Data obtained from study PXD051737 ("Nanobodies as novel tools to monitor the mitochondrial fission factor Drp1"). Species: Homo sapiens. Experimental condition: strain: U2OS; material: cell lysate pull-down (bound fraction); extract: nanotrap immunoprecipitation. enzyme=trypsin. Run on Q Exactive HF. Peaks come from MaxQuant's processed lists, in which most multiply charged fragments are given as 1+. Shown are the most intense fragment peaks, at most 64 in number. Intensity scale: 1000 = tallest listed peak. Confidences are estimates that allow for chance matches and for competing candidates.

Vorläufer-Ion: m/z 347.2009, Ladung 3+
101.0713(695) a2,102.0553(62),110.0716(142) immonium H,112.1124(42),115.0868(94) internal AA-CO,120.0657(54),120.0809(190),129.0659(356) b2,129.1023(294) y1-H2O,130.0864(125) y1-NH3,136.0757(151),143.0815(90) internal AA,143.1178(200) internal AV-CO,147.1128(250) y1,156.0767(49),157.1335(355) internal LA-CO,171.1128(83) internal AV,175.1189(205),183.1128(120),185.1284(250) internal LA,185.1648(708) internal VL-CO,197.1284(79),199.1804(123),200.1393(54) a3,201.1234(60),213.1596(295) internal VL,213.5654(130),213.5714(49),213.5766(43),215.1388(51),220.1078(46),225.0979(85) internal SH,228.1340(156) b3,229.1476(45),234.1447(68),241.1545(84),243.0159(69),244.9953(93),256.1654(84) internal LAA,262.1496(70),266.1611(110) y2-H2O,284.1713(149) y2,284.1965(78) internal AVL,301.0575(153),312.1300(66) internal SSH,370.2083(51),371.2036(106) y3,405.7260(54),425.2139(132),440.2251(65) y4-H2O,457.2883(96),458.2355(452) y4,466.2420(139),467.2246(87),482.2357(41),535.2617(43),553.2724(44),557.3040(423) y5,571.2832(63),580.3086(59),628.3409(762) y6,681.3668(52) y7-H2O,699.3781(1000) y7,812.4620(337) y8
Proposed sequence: GAVLAAVSSHK [confident]
PTMs: none
Matched intensity: 74%
Bond coverage: 9 of 10
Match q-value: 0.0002
Taxon: Homo sapiens
Order taken from the database: G1-A2